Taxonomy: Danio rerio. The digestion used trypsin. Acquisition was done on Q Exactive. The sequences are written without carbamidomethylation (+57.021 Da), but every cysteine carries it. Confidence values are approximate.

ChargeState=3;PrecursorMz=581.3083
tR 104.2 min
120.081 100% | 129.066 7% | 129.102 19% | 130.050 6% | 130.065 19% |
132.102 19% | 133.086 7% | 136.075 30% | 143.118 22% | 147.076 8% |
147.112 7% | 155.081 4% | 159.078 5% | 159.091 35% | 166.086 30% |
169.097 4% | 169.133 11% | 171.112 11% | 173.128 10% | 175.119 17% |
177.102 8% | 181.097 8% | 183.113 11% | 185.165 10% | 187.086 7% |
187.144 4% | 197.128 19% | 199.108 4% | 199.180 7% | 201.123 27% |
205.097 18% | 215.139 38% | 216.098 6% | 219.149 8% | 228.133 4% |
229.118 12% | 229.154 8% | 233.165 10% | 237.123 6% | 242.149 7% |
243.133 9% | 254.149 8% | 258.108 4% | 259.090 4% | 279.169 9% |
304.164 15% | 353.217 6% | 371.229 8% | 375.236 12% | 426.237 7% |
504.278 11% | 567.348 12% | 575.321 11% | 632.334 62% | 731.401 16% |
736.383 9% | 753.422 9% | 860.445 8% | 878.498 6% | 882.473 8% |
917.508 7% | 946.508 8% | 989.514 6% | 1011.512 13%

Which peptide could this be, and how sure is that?
KLEPVWEEVGAELSR
Confidence in the match: very high, 99%
Other possibilities: none

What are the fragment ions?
[(159.091, "Imm-W"), (175.119, "y(1)"), (228.133, "int VGA"), (258.108, "int GAE"), (353.217, "b(3)-H2O"), (371.229, "b(3)"), (375.236, "y(3)"), (504.278, "y(4)"), (567.348, "b(5)"), (575.321, "y(5)"), (632.334, "y(6)"), (731.401, "y(7)"), (753.422, "b(6)"), (860.445, "y(8)"), (882.473, "b(7)"), (1011.512, "b(8)")]

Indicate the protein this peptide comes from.
Protein disulfide-isomerase TMX3 isoform X2 (tmx3b, A0AC58IQI6), residues 51 to 65.

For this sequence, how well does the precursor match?
The m/z calculates to 581.3088, so the error is -0.9 ppm.